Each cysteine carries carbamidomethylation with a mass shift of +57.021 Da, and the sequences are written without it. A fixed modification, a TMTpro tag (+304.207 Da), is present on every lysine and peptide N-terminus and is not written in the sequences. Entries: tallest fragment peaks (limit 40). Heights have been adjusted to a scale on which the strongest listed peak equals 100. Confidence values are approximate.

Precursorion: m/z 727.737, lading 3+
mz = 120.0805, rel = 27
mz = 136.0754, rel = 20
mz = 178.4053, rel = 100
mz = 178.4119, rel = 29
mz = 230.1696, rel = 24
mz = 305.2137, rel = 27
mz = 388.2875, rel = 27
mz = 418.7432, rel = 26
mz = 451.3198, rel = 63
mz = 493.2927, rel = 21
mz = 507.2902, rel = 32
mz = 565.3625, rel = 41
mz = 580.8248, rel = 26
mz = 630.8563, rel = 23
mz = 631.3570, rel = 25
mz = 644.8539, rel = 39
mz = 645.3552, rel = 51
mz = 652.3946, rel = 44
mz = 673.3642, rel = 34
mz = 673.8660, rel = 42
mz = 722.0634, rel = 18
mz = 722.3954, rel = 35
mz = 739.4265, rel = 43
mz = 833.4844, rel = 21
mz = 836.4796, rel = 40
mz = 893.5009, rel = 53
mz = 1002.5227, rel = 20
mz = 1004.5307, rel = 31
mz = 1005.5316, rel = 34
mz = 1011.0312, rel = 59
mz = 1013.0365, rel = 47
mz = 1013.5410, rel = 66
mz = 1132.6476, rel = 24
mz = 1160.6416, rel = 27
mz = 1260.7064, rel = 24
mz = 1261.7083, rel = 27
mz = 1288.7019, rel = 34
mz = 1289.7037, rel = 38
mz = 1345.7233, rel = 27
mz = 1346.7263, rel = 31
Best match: RFELYFQGPSSNK, 99%
Calculated mass: 2180.1875 Da
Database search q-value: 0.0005
Protein match: DNA replication licensing factor MCM7 (MCM7, P33993)
Protein positions: 133-145
Taxon: Homo sapiens
Precursor neutral mass: 2180.189 Da
Residues the ladder does not order: R1-Y5
Assignments: F immonium 120.0805, Y immonium 136.0754, whole tag 305.2137, y(5) 2+ 418.7432, y(1) 451.3198, b(5) 2+ 507.2902, y(2) 565.3625, b(6) 2+ 580.8248, b(7) 2+ 644.8539, b(7) 2+ isotope 645.3552, y(3) 652.3946, b(8) 2+ 673.3642, b(8) 2+ isotope 673.8660, precursor-NH3 3+ 722.0634, y(4)-NH3 722.3954, y(4) 739.4265, b(4)-NH3 833.4844, y(5) 836.4796, y(6) 893.5009, y(7)-NH3 1004.5307, y(7)-NH3 isotope 1005.5316, a(6) 1132.6476, b(6) 1160.6416, a(7) 1260.7064, a(7) isotope 1261.7083, b(7) 1288.7019, b(7) isotope 1289.7037, b(8) 1345.7233, b(8) isotope 1346.7263

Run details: Sampled organism(s): Homo sapiens. The digestion used trypsin. The spectra come from Orbitrap Fusion Lumos, and fragmentation was by HCD.